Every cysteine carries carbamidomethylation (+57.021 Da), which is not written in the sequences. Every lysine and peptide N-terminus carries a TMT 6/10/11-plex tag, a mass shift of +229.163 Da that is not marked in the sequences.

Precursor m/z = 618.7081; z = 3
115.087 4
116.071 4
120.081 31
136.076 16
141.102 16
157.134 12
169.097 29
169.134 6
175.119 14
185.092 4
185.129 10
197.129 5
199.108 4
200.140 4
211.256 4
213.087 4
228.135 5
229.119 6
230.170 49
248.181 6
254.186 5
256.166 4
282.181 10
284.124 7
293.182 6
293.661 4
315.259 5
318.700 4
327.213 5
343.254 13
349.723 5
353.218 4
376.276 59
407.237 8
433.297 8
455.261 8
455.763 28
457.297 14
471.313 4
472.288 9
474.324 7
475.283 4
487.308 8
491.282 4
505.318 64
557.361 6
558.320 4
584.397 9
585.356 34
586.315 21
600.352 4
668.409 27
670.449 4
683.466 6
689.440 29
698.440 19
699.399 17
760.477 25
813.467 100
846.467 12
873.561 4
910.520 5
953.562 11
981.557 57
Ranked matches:
* LNQLDPAIAALEK, very strong, 99%
Molecular formula: C78[13C]8H146N18[15N]2O24
Calculated mass: 1853.1028 Da
Precursor error: -0.2 ppm
Share of listed intensity explained: 66%
Backbone bonds with an ion: 11 of 12
Residues the ladder does not order: A10-L11
Peak assignments: 141.102 [internal PA-28], 157.134 [internal AI-28], 169.097 [internal PA], 185.092 [internal DP-28], 185.129 [internal AI], 213.087 [internal DP], 229.119 [internal LD], 230.170 [cleaved tag], 256.166 [internal AIA], 282.181 [internal PAI], 284.124 [internal DPA], 315.259 [a1], 343.254 [b1], 353.218 [internal PAIA], 376.276 [y1], 457.297 [b2], 487.308 [y2-18], 505.318 [y2], 557.361 [a3], 585.356 [b3], 670.449 [a4], 689.440 [y4], 698.440 [b4], 760.477 [y5], 813.467 [b5], 873.561 [y6], 910.520 [b6], 953.562 [a7], 981.557 [b7]

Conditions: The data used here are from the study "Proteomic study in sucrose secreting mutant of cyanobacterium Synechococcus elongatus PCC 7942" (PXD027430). The material is from Synechococcus elongatus PCC 7942 = FACHB-805. Proteomic analysis of a Synechococcus elongatus PCC 7942 strain engineered for inducible sucrose secretion, to see how sucrose export changes the proteome. Samples were TMT-labelled and pooled, so the single run holds several conditions mixed together. Sample conditions: strain: PCC 7942. Proteins were digested with trypsin. The instrument was Q Exactive HF.